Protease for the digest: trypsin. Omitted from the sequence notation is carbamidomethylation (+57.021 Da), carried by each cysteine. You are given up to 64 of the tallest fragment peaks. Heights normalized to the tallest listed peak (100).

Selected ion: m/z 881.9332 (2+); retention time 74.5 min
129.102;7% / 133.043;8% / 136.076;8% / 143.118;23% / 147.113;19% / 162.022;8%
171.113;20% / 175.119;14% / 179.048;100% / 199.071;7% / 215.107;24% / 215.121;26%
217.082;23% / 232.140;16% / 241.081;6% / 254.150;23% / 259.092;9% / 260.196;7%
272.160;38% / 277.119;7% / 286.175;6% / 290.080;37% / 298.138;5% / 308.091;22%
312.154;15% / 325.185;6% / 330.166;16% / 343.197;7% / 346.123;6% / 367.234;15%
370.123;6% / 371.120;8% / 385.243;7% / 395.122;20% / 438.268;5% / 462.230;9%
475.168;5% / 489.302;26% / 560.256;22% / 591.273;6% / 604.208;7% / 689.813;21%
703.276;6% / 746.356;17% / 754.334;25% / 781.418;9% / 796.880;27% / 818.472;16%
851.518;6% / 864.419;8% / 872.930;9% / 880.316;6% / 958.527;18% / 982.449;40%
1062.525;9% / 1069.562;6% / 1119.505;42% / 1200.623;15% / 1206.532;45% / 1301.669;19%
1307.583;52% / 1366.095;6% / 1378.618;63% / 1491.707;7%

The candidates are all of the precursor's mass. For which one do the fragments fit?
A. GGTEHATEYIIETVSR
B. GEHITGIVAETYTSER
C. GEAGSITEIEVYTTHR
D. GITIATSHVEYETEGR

D, GITIATSHVEYETEGR. Ion matches (b and y): 1 for A, 1 for B, 1 for C and 19 for D.

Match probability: 99%
Annotation: imm Y at 136.076 | a2 at 143.118 | b2 at 171.113 | y1 at 175.119 | y2 at 232.140 | b3-18 at 254.150 | b3 at 272.160 | int TIA at 286.175 | b4-18 at 367.234 | b4 at 385.243 | b5-18 at 438.268 | y4 at 462.230 | y9^2+ at 560.256 | y5 at 591.273 | y12^2+ at 689.813 | y13^2+ at 746.356 | y6 at 754.334 | b8 at 781.418 | y14^2+ at 796.880 | precursor-18^2+ at 872.930 | y8 at 982.449 | y9 at 1119.505 | y10 at 1206.532 | y11 at 1307.583 | y12 at 1378.618 | y13 at 1491.707